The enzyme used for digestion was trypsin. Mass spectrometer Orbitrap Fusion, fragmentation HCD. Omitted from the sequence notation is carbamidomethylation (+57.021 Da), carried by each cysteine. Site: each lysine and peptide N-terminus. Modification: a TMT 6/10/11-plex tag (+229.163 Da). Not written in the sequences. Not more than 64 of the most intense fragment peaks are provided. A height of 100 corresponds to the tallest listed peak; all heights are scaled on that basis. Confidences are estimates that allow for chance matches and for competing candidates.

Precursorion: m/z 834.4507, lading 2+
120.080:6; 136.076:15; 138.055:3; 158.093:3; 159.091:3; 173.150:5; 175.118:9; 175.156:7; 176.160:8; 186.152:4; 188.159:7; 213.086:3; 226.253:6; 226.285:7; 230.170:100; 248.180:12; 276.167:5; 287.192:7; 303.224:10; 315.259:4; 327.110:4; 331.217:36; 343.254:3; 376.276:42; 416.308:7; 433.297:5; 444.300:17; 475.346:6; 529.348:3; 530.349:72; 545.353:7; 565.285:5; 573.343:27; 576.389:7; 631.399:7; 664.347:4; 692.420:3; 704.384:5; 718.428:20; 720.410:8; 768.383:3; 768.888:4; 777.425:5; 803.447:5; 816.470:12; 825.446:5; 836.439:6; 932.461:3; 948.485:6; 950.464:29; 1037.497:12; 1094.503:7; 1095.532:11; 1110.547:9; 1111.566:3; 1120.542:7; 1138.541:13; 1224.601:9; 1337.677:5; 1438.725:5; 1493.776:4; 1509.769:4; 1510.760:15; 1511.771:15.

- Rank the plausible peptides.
  TIEFDDSTPGK
Estimated probability: 0.99

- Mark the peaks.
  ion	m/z
imm. F	120.080
whole tag	230.170
a(1)	303.224
b(1)	331.217
y(1)	376.276
a(2)	416.308
y(2)	433.297
b(2)	444.300
y(3)	530.349
a(3)	545.353
b(3)	573.343
y(4)	631.399
a(4)	692.420
y(5)	718.428
b(4)	720.410
precursor-H2O 2+	825.446
b(6)-H2O	932.461
y(7)	948.485
b(6)	950.464
b(7)	1037.497
a(8)	1110.547
b(8)-H2O	1120.542
b(8)	1138.541
y(9)	1224.601
y(10)	1337.677

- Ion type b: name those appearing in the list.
  b1, b2, b3, b4, b6, b7 and b8.